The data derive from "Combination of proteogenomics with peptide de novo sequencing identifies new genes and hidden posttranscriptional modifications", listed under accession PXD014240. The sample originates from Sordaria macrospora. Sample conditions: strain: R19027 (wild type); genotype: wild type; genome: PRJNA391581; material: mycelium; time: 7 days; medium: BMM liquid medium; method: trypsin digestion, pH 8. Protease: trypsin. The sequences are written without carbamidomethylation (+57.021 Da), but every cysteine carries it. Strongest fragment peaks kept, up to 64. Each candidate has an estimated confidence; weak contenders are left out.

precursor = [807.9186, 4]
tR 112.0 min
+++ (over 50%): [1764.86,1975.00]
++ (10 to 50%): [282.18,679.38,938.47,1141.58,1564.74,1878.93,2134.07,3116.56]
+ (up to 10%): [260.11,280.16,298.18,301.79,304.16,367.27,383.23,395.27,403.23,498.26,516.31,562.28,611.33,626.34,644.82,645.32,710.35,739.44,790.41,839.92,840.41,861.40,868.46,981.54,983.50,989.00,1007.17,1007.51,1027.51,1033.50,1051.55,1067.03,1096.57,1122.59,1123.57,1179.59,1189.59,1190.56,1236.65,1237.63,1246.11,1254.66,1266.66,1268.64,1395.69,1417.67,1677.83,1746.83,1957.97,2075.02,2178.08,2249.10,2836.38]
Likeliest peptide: IPALTDKLEDGTPISLFESGAIMQYLVER plus a sodium ion in place of a proton (+21.982 Da), site not determined (0.90)
Measured neutral mass: 3227.645 Da
Peak identities:
260.11 internal MQ
280.16 internal PIS-H2O
282.18 b3
298.18 internal PIS
304.16 y2
367.27 a4
383.23 internal PALT
395.27 b4
403.23 y3
498.26 internal PALTD
516.31 y4
611.33 b6
679.38 y5
739.44 b7
790.41 y6-NH3
938.47 y7
981.54 b9
1051.55 y8
1067.03 y19²⁺
1096.57 b10
1122.59 y9
1236.65 b12-H2O
1237.63 b12-NH3
1254.66 b12
1266.66 y11
1417.67 y12
1564.74 y13
1677.83 y14
1746.83 y15-H2O
1764.86 y15
1957.97 y17-NH3
1975.00 y17
2178.08 b21